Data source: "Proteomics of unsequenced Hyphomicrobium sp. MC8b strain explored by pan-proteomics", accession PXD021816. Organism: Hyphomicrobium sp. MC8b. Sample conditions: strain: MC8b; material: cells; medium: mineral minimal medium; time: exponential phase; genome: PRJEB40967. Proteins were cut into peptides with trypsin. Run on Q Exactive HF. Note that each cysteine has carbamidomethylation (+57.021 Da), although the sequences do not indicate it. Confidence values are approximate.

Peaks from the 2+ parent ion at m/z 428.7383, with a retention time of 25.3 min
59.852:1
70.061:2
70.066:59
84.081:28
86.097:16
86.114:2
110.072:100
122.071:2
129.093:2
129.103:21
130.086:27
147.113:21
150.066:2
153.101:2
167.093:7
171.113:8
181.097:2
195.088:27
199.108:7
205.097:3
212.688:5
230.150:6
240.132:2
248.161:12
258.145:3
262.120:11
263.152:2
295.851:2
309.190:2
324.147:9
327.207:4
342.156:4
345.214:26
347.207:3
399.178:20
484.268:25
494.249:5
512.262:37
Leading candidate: HGFGLPTK (confidence 0.99)
Modifications: none; Share of listed intensity explained: 94%; Bond coverage: 6 of 7; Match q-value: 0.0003; From protein: Hydroxypyruvate reductase (HYPDE_36813, N0B654); Location: 80-87; Residues the ladder does not order: H1-G2
Peak annotations:
59.852:1 ?
70.061:2 ?
70.066:59 imm. P
84.081:28 imm. K-NH3
86.097:16 imm. L/I
86.114:2 ?
110.072:100 imm. H
122.071:2 ?
129.093:2 ?
129.103:21 y1-H2O
130.086:27 y1-NH3
147.113:21 y1
150.066:2 ?
153.101:2 ?
167.093:7 a2
171.113:8 internal GL
181.097:2 internal PT-H2O
195.088:27 b2
199.108:7 internal PT
205.097:3 internal GF
212.688:5 ?
230.150:6 y2-H2O
240.132:2 ?
248.161:12 y2
258.145:3 ?
262.120:11 internal GFG
263.152:2 ?
295.851:2 ?
309.190:2 ?
324.147:9 b3-H2O
327.207:4 y3-H2O
342.156:4 b3
345.214:26 y3
347.207:3 ?
399.178:20 b4
484.268:25 a5
494.249:5 b5-H2O
512.262:37 b5